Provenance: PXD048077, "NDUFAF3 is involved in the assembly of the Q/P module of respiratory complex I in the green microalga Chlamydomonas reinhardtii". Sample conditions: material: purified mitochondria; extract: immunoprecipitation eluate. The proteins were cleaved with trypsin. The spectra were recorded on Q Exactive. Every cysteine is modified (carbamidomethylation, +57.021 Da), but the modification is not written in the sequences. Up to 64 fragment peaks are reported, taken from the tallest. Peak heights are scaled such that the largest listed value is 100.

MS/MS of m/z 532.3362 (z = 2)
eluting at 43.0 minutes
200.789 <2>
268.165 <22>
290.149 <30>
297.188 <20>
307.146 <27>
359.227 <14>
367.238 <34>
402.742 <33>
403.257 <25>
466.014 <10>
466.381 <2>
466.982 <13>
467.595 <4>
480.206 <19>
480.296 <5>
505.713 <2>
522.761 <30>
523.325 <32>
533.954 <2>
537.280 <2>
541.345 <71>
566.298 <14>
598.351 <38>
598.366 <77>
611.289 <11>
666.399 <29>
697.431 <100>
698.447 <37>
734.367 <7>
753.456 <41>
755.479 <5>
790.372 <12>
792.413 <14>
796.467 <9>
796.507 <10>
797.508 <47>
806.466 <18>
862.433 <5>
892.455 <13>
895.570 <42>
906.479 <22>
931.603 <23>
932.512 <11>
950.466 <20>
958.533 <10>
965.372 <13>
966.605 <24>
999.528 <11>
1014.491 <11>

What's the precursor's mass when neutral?
1062.658 Da, calculated as (m/z − 1.00728) × 2.

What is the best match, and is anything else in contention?
  PAVVVGPGVLR, probability 99%

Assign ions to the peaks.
{"y5": 541.35, "y6": 598.37, "y7": 697.43, "y8": 796.51, "y9": 895.57, "y10": 966.61, "b3": 268.17, "b4": 367.24, "b6": 523.33}

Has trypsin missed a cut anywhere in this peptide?
The peptide contains none.

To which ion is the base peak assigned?
The signal at m/z 697.431 corresponds to y7, namely the last 7 residues (VGPGVLR), charge 1+.